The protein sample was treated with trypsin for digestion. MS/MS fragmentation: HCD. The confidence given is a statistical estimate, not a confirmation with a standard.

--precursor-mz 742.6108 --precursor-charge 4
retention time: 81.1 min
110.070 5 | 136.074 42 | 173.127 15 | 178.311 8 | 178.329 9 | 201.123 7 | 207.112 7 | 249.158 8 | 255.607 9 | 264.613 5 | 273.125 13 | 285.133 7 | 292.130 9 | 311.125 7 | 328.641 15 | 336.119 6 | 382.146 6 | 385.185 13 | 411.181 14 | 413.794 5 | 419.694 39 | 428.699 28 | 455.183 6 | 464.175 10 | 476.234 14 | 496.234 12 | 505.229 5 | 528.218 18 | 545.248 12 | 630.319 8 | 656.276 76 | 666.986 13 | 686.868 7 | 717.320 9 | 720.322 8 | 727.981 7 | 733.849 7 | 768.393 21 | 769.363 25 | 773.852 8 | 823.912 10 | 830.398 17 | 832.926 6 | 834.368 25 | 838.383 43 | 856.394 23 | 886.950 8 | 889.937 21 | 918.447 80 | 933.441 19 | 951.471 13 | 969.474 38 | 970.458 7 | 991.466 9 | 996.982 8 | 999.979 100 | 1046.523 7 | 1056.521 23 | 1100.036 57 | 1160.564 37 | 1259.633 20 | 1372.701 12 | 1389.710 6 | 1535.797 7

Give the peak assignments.
* 999.979 = y17²⁺
* 918.447 = y16²⁺
* 656.276 = b5
* 1100.036 = y19²⁺
* 838.383 = b7-H2O
* 136.074 = immonium Y
* 419.694 = b7-H2O²⁺
* 969.474 = b8
* 1160.564 = y10
* 428.699 = b7²⁺
* 834.368 = y7
* 769.363 = b6
* 1056.521 = y18²⁺
* 856.394 = b7
* 768.393 = y13²⁺
* 889.937 = y15²⁺
* 1259.633 = y11
* 933.441 = y8
* 528.218 = b4
* 173.127 = int. IS-CO
* 328.641 = b5²⁺
* 476.234 = b8-H2O²⁺
* 666.986 = y17³⁺
* 951.471 = b8-H2O
* 385.185 = b6²⁺
* 496.234 = y4
* 1372.701 = y12
* 464.175 = int. YGDQ
* 823.912 = y14-NH3²⁺
* 292.130 = int. QY
* 255.607 = b4-H2O²⁺
* 991.466 = y17-NH3²⁺
* 720.322 = y6
* 630.319 = y11²⁺
* 1046.523 = y9
* 285.133 = b2
* 686.868 = y12²⁺
* 1535.797 = y13
* 201.123 = int. IS
* 336.119 = int. YGD
* 382.146 = b3-H2O
* 110.070 = immonium H
* 264.613 = b4²⁺

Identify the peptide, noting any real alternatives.
HFDQQISLYGDQYLVNLVNSHGYEK
Posterior probability: 0.99

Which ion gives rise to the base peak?
m/z 999.979 is y17²⁺: the last 17 residues (YGDQYLVNLVNSHGYEK), charge 2+.

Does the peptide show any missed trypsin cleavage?
Zero.

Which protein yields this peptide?
Inositol/phosphatidylinositol phosphatase (Rt10032_c25g6764, A0A511KQT9, Rhodotorula toruloides), residues 312 to 336; the same sequence is also encoded elsewhere (other genes: 2).

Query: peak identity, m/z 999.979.
The peak at m/z 999.979 is y17²⁺: the last 17 residues (YGDQYLVNLVNSHGYEK), charge 2+.